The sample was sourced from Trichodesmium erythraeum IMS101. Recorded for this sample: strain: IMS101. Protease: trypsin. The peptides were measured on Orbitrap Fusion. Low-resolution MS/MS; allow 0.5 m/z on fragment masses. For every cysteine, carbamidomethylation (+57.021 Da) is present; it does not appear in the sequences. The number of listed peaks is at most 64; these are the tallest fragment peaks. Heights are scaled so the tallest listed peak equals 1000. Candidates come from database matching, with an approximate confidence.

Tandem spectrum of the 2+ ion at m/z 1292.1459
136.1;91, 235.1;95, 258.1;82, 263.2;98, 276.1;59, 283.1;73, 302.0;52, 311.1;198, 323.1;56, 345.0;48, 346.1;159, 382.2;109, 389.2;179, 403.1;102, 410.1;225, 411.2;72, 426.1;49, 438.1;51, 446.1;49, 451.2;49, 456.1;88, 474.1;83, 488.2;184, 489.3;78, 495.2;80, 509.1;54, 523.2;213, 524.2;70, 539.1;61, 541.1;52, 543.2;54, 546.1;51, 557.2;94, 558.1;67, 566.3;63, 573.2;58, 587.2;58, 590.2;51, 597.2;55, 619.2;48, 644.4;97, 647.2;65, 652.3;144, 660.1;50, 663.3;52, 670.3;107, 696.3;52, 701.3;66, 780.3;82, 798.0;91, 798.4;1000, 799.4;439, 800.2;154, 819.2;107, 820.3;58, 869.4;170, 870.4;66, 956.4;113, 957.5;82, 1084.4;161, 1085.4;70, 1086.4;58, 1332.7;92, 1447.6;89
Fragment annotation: y2 276.1, y3 389.2, y4 488.2, y5 587.2, y6 644.4, y7 701.3, y8 798.4, y9 869.4, y10 956.4, y12 1084.4, y14 1332.7, y15 1447.6, b2 263.2, y2-18 258.1, y8-18 780.3, b3-18 346.1, b5-18 590.2, b6-18 647.2, b8-18 819.2, a2 235.1, a4 451.2, y4 M+1 489.3, y8 M+1 799.4, b8-18 M+1 820.3, y9 M+1 870.4, y10 M+1 957.5, y12 M+1 1085.4
Assignment: YVTDEGATLSVDTFGASAPGGVVLEK (very high)
Molecular formula: C114H179N27O41
Bond coverage: 13 of 25
From protein: Transketolase (Tery_0450, Q119B5)
Position in protein: 630-655
Species: Trichodesmium erythraeum
Order taken from the database: Y1-V2, T3-V11, T13-F14, G15-A16, E25-K26